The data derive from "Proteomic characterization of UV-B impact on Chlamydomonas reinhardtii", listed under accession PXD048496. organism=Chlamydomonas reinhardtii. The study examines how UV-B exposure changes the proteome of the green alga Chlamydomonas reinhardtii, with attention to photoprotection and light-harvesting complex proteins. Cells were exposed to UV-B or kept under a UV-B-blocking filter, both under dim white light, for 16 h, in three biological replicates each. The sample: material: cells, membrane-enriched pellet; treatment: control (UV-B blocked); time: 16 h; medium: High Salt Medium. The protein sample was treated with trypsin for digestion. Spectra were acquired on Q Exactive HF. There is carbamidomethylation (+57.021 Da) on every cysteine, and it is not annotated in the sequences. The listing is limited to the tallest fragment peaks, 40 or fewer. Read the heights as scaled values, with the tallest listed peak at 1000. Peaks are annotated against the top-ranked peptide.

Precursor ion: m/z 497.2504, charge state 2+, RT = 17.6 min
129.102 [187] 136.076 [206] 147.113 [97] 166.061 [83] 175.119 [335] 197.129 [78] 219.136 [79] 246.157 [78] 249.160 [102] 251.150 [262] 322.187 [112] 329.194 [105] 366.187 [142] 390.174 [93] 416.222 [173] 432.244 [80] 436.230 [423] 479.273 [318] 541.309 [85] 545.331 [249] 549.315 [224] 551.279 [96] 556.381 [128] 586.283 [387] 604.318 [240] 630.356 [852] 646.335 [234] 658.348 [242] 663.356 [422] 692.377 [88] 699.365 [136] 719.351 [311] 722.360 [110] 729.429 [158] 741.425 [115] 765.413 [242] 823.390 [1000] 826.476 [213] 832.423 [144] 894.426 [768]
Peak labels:
- y1, 175.119
- y2, 322.187
- y4, 436.230
- y5, 549.315
- y6, 663.356
- y7, 823.390
- y8, 894.426
- y6-NH3, 646.335
Proposed sequence: VACNLGGFR
Assignment confidence: near certain
Chemical formula: C42H68N14O12S
Bond coverage: 7 of 8
Protein: SRCR domain-containing protein (CHLRE_10g420850v5, A0A2K3D963)
Observed mass: 992.486 Da